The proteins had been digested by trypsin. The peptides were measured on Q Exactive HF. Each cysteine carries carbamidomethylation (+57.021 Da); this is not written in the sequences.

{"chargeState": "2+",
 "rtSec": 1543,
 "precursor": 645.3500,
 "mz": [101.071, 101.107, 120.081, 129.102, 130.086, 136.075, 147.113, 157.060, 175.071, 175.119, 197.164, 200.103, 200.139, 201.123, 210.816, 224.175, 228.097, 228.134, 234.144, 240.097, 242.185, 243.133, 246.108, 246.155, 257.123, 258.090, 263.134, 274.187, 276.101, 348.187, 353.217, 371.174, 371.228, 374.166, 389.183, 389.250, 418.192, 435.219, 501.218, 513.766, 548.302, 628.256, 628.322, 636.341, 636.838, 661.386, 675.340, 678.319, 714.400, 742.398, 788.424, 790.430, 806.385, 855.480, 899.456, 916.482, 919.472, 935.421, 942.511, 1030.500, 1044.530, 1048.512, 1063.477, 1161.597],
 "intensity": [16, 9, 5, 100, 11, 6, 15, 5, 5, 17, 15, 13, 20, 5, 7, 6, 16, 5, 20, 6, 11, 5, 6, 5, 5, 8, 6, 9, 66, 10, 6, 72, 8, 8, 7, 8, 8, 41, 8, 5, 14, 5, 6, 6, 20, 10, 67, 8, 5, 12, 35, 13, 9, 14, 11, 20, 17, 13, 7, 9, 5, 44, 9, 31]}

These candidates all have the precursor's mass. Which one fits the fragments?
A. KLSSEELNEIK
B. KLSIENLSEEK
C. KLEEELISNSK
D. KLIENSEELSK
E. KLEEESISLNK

C, peptide KLEEELISNSK.

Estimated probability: 0.99
Marked peaks: a1 = 101.107; y1-H2O = 129.102; y1-NH3 = 130.086; y1 = 147.113; b2-H2O = 224.175; y2 = 234.144; b2 = 242.185; y3 = 348.187; b3-H2O = 353.217; b3 = 371.228; y4-NH3 = 418.192; y4 = 435.219; int LEEE = 501.218; y5 = 548.302; p-H2O(2+) = 636.341; p-NH3(2+) = 636.838; y6 = 661.386; a6 = 714.400; b6 = 742.398; y7 = 790.430; b7 = 855.480; y8 = 919.472; b8 = 942.511; y9-H2O = 1030.500; y9 = 1048.512; y10 = 1161.597